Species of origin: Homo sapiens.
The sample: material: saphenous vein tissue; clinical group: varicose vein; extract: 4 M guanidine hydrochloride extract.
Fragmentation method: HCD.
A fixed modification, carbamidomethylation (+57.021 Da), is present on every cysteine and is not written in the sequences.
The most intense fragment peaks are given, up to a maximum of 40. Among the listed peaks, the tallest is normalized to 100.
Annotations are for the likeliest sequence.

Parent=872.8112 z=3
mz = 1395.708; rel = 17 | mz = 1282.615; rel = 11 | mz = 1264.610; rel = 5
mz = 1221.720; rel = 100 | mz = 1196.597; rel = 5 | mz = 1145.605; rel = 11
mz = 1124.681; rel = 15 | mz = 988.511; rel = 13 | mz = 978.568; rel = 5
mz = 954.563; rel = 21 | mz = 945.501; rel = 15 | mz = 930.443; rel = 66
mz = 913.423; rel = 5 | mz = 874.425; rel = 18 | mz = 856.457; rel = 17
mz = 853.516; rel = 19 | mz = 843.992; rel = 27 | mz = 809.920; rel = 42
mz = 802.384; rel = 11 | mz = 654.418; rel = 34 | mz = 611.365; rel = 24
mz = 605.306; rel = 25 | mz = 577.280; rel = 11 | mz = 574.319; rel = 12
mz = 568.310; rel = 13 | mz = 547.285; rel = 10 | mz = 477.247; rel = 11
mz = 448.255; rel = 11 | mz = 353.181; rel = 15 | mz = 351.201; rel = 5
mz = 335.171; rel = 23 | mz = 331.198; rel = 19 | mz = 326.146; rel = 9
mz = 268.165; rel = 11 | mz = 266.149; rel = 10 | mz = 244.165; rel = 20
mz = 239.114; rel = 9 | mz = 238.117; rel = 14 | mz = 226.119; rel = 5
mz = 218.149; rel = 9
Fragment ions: 226.119 internal-PQ, 239.114 b2, 244.165 y2, 266.149 internal-PPA, 268.165 internal-LPG, 326.146 b3, 331.198 y3, 353.181 internal-PPAS, 477.247 internal-PPGPQ, 568.310 internal-PGLTAQ, 577.280 b6, 605.306 internal-PPGPQQ, 611.365 y12^2+, 654.418 y6, 802.384 b8, 843.992 y17^2+, 853.516 y8, 913.423 b9-17, 930.443 b9, 954.563 y9, 1221.720 y12, 1264.610 b13-18, 1282.615 b13, 1395.708 b14
Best hit: THSPPGPQQPPASLPGLTAQPLLSPK
Assignment confidence: confident, 99%
Mods: none; Monoisotopic mass: 2615.4071 Da; Mass error: +1.8 ppm; Intensity explained: 69%; Cleavages seen: 12 of 25; Protein match: Tensin-1 (TNS1, Q9HBL0); Residues: 951-976; Precursor neutral mass: 2615.412 Da; Order taken from the database: T1-H2, P4-G6, P7-Q8, P10-S13, P15-L17, A19-Q20, P21-L23, P25-K26